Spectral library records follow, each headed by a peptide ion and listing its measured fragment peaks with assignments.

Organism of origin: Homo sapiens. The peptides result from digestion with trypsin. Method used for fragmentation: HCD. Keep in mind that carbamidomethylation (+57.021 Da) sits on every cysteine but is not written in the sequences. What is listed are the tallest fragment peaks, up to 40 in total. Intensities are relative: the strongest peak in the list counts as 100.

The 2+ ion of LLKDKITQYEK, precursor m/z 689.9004
101.071 -- 6 imm(Q)
102.055 -- 6 imm(E)
110.072 -- 11
115.087 -- 2
120.081 -- 2
129.102 -- 100 y1-H2O
130.087 -- 14 y1-NH3
130.096 -- 2
136.076 -- 16 imm(Y)
139.086 -- 2
141.102 -- 2
147.113 -- 18 y1
167.093 -- 2
175.119 -- 9
195.077 -- 2
197.128 -- 2
199.180 -- 25 a2
201.123 -- 2
226.118 -- 9
227.176 -- 2 b2
230.113 -- 6 internal-TQ
240.133 -- 5
242.186 -- 4 internal-LK
244.129 -- 7 internal-KD
244.164 -- 2
258.144 -- 11 y2-H2O
265.118 -- 2
276.155 -- 5 y2
339.204 -- 2
357.213 -- 2 internal-LKD
372.224 -- 5 internal-KDK
439.219 -- 8 y3
470.294 -- 2 b4
577.316 -- 2
668.321 -- 10 y5
781.408 -- 8 y6
909.497 -- 8 y7
1006.513 -- 2 y8-H2O
1024.534 -- 12 y8
1152.620 -- 6 y9
Assignment confidence: 99%

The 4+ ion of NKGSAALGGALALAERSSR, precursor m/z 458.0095
129.104 -- 1
141.068 -- 2
157.136 -- 5 internal-AL-CO
175.121 -- 4 y1
185.131 -- 3 internal-AL
186.090 -- 4 internal-GGA
243.149 -- 2 b2
271.179 -- 3
287.139 -- 3 internal-GSAA
299.175 -- 3 internal-ALGG
349.187 -- 2 y3
353.190 -- 3 y6++
370.213 -- 2
397.227 -- 1
409.733 -- 11 y7++
415.236 -- 3
425.220 -- 6
445.252 -- 34 y8++
477.246 -- 1
494.244 -- 2
501.795 -- 26 y9++
505.291 -- 3 y4
511.269 -- 5 b6-H2O
512.256 -- 3 b6-NH3
529.281 -- 35 b6
537.316 -- 11 y10++
538.308 -- 1
565.826 -- 29 y11++
585.330 -- 3 y12-H2O++
594.337 -- 100 y12++
617.308 -- 3 y5-NH3
642.369 -- 3 b7
650.877 -- 8 y13++
688.344 -- 5 y6-NH3
756.413 -- 3 b9
782.312 -- 4
783.304 -- 1
801.430 -- 4 y7-NH3
827.450 -- 2 b10
872.474 -- 5 y8-NH3
Assignment confidence: 99%

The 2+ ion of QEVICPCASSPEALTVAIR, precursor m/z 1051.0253
133.043 -- 6 imm(C(cam))
138.055 -- 6
175.119 -- 13 y1
230.114 -- 6 a2
240.098 -- 7 b2-H2O
258.091 -- 6 internal-CP
258.109 -- 30 b2
274.122 -- 5 internal-IC
312.156 -- 5
329.128 -- 5 internal-PCA
339.167 -- 14 b3-H2O
340.151 -- 13 b3-NH3
357.177 -- 53 b3
359.241 -- 10 y3
418.139 -- 4
425.240 -- 10
452.251 -- 10 b4-H2O
453.233 -- 12 b4-NH3
470.262 -- 15 b4
489.159 -- 5 internal-CPCA
517.208 -- 8
559.357 -- 10 y5
602.298 -- 5 a5
630.293 -- 8 b5
736.383 -- 17 y14++
740.881 -- 17
743.477 -- 6 y7
816.399 -- 14 y15++
902.957 -- 5
969.574 -- 32 y9
1019.517 -- 74
1042.021 -- 17 prec-H2O++
1056.608 -- 17 y10
1143.640 -- 25 y11
1214.677 -- 13 y12
1228.622 -- 7
1374.701 -- 9 y13
1471.759 -- 100 y14
1631.791 -- 37 y15
1744.879 -- 13 y16
Assignment confidence: 99%